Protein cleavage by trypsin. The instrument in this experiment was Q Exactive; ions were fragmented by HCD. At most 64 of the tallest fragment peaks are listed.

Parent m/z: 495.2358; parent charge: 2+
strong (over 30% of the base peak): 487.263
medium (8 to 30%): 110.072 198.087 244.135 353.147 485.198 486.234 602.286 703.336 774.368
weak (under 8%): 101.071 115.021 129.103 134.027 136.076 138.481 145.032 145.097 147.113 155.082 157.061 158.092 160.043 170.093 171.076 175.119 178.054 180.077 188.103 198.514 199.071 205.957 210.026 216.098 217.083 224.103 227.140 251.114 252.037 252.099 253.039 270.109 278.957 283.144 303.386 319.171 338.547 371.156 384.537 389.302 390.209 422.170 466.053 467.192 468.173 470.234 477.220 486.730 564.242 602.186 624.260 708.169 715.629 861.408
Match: QSATDPASGR
Probability: 99%
Could also be: none close
Formula: C38H64N14O17; Calculated mass: 988.4574 Da; Precursor error: -0.3 ppm; Intensity explained: 63%; Measured neutral mass: 988.457 Da
Matched peaks: 487.263 y5; 486.234 p-H2O++; 485.198 b5-H2O; 244.135 y5++; 774.368 y8; 602.286 y6; 198.087 b2-H2O; 703.336 y7; 861.408 y9; 270.109 b3-NH3; 199.071 b2-NH3; 390.209 y4; 216.098 b2; 175.119 y1; 371.156 b4-NH3; 319.171 y3; 217.083 internal TD; 101.071 a1; 188.103 a2; 470.234 y5-NH3; 158.092 y1-NH3